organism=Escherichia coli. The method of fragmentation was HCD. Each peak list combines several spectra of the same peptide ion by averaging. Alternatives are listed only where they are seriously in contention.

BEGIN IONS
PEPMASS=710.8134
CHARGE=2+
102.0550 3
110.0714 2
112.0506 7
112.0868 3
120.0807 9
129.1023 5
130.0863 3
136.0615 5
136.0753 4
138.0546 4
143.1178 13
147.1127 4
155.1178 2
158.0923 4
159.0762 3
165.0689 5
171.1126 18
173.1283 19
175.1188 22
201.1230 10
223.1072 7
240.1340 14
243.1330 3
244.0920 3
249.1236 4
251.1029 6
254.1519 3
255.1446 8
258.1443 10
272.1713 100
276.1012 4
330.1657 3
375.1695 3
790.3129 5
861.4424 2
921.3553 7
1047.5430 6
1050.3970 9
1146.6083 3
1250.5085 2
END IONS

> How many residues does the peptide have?
Residues: 12.

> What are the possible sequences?
VASIEMNEC[Carbamidomethyl]DPR [99%]

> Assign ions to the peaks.
  102.0550 imm. E
  112.0868 imm. R-17
  143.1178 a2
  158.0923 y1-17
  159.0762 int. AS
  171.1126 b2
  173.1283 int. SI-28
  175.1188 y1
  201.1230 int. SI
  240.1340 b3-18
  243.1330 int. IE
  244.0920 int. NE
  255.1446 y2-17
  258.1443 b3
  272.1713 y2
  330.1657 int. SIE
  790.3129 y6
  921.3553 y7
  1050.3970 y8
  1250.5085 y10

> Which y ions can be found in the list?
y1, y2, y6, y7, y8 and y10.

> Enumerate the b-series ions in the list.
b2 and b3.

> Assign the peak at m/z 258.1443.
The peak at m/z 258.1443 is the ion b3, which here means the first 3 residues (VAS), charge 1+.